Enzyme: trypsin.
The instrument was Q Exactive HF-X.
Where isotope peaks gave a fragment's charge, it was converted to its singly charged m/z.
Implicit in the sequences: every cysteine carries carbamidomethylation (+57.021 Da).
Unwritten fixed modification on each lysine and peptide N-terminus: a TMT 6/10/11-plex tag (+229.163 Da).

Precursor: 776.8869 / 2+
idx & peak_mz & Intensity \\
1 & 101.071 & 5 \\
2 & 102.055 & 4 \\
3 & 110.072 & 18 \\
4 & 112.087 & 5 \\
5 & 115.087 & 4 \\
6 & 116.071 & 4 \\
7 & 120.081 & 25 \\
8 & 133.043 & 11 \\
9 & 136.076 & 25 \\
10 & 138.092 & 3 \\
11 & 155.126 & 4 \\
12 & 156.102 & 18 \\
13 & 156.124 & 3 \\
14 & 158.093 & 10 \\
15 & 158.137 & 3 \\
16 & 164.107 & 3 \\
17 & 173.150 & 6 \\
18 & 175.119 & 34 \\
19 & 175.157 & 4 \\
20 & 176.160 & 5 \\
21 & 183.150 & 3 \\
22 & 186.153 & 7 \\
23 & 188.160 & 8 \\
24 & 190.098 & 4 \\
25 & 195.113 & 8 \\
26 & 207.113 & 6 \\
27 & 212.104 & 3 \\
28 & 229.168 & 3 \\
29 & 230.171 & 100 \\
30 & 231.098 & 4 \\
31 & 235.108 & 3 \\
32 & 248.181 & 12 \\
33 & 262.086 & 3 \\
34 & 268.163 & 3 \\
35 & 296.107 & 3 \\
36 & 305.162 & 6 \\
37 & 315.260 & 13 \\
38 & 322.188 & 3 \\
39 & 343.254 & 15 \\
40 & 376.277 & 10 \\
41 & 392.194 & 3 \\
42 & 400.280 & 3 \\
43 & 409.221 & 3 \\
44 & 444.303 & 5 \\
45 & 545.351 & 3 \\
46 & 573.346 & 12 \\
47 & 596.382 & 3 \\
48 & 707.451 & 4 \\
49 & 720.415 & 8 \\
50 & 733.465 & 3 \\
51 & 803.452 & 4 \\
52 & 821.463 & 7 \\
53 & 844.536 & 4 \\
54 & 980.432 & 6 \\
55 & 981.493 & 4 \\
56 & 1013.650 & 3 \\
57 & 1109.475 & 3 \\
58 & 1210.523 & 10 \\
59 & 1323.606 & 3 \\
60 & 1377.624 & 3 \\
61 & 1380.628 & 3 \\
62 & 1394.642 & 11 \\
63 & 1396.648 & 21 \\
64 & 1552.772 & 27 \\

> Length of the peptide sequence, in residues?
It has 10 residues.

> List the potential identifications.
LTEFTCYSFR [99%]

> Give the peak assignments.
cleaved tag 230.171
y(1) 175.119
prec 1552.772
immonium Y 136.076
immonium F 120.081
b(1) 343.254
a(1) 315.260
b(3) 573.346
immonium C(cam) 133.043
y(9) 1210.523
y(1)-NH3 158.093
b(4) 720.415
b(5) 821.463
y(7) 980.432
y(2)-NH3 305.162
immonium R-NH3 112.087
b(2) 444.303
b(6) 981.493
immonium E 102.055
b(5)-H2O 803.452
y(2) 322.188
y(8) 1109.475
y(3) 409.221
y(3)-NH3 392.194
a(3) 545.351